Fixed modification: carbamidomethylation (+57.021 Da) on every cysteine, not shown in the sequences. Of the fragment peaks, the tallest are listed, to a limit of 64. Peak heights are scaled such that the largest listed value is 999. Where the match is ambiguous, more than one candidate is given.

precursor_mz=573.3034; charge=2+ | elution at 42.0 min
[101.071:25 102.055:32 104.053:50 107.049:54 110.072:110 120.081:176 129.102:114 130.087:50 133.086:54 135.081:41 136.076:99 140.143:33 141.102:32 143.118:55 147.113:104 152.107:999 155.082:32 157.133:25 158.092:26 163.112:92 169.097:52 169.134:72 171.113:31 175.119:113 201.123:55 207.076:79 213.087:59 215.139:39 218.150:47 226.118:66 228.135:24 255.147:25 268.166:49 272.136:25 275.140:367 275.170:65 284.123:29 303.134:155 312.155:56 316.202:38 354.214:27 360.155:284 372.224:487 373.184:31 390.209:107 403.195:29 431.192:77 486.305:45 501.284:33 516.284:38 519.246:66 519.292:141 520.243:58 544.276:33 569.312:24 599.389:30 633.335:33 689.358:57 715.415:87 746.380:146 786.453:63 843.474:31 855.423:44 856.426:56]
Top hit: [Acetyl]-M[Oxidation]IQK[Crotonyl]DKTR
P(correct): 0.95
Mods: acetylation on the N-terminus, oxidation on M1 and crotonylation on K4; Precursor error: +1.0 ppm; Explained intensity: 20%; Backbone bonds with an ion: 4 of 7; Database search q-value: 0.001; Source protein: RpiR family transcriptional regulator (Z4381, A0A9Q7ECE0); Position in protein: 1-8; Organism: Escherichia coli; Order taken from the database: M1-I2, D5-T7
Matched peaks: [(175.12, "y_1"), (519.29, "y_4"), (715.42, "y_5"), (843.47, "y_6"), (303.13, "b_2"), (431.19, "b_3"), (158.09, "y_1-NH3"), (501.28, "y_4-H2O"), (275.14, "a_2"), (403.20, "a_3"), (101.07, "imm. Q"), (104.05, "imm. M")]

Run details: Organism: Escherichia coli. Experimental condition: material: whole-cell protein; genotype: wild type; extract: crotonyl-lysine peptide enrichment. The proteins were cleaved with trypsin. Spectra were recorded on Q Exactive using HCD fragmentation.